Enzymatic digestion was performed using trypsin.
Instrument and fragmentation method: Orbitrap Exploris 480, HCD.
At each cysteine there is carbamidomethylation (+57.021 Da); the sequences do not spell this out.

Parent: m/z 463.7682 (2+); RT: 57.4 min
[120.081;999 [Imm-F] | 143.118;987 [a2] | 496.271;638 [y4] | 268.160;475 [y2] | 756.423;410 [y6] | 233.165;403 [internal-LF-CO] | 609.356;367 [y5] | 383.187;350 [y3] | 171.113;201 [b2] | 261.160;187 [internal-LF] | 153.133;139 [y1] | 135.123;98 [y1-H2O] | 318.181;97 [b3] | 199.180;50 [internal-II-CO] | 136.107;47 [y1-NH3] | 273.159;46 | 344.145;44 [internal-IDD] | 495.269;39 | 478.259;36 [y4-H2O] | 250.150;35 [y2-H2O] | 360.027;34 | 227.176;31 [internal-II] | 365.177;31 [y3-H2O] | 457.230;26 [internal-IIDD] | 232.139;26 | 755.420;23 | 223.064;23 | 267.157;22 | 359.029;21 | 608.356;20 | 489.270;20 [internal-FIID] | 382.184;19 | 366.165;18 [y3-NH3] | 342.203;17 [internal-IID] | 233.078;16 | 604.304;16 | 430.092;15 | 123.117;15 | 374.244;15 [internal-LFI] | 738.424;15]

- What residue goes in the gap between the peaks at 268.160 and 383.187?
  Observed 115.027, residue mass 115.027, matched to aspartate (D).

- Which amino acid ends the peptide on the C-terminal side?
  K (lysine).

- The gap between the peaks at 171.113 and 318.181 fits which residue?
  Spacing 147.068 -> phenylalanine (F), residue mass 147.068.

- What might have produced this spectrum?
  GLFIIDDK[Label:13C(6)]
Estimated confidence: 0.99

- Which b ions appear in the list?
  b2 and b3.

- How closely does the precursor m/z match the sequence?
  Since the calculated m/z is 463.7681, the error works out to +0.3 ppm.

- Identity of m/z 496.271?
  Peak m/z 496.271 -> y4: the last 4 residues (IDDK), charge 1+.